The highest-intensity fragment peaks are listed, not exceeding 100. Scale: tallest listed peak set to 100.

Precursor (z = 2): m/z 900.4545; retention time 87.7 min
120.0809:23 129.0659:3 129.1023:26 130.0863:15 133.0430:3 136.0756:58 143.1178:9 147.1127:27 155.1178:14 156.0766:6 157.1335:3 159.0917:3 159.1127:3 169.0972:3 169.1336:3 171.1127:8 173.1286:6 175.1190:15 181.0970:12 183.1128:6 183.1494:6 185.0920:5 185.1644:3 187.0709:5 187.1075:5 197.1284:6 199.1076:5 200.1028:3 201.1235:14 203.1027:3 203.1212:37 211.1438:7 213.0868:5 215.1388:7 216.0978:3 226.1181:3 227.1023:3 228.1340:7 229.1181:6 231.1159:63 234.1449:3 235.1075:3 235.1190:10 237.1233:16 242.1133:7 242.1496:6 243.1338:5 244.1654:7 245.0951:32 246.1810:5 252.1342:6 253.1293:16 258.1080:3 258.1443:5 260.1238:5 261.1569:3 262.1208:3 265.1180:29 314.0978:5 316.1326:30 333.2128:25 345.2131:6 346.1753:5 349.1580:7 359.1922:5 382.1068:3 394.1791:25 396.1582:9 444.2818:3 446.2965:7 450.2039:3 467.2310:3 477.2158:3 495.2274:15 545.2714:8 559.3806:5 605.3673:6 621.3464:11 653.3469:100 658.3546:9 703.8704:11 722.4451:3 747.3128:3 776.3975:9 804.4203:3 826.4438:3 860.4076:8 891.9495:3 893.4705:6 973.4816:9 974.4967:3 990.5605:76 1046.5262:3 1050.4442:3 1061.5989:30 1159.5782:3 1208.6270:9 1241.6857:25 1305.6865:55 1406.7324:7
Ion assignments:
- y12++, 653.3469
- y9, 990.5605
- b2, 231.1159
- immonium Y, 136.0756
- y12, 1305.6865
- a2, 203.1212
- internal PM[Oxidation], 245.0951
- y10, 1061.5989
- internal PM[Oxidation]A, 316.1326
- internal YT, 265.1180
- y1, 147.1127
- y1-H2O, 129.1023
- y12-CH4SO, 1241.6857
- b3, 394.1791
- y3, 333.2128
- internal YT-CO, 237.1233
- y1-NH3, 130.0863
- b4, 495.2274
- internal IS, 201.1235
- internal TP-H2O, 181.0970
- y13++, 703.8704
- y12-CH4SO++, 621.3464
- y11, 1208.6270
- y14-H2O++, 776.3975
- internal PGNYLI, 658.3546
- internal MYT, 396.1582
- internal TP-CO, 171.1127
- internal PGNYL, 545.2714
- y13, 1406.7324
- y4, 446.2965
- internal IS-CO, 173.1286
- internal IS-H2O, 183.1128
- y5, 559.3806
- y2, 246.1810
- internal SV, 187.1075
- internal TP, 199.1076
- internal SV-CO, 159.1127
- internal APG, 226.1181
- b4-H2O, 477.2158
- internal AP, 169.0972
- a4, 467.2310
- y6, 722.4451
- p-NH3++, 891.9495
Possible peptides:
* VMYTPM[Oxidation]APGNYLISVK (confidence 0.99)
Calculated mass: 1798.8998 Da
Error: -3.0 ppm
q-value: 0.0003

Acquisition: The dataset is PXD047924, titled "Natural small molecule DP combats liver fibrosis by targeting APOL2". Sample organism: Homo sapiens. Recorded for this sample: strain: LX-2; material: hepatic stellate cell lysate (in vitro labeling); comparison: 10 µM DP-PT probe versus 10 µM DP-PT probe plus 50 µM DP. Protease for the digest: trypsin. Fragment spectra were generated by HCD and measured on Q Exactive.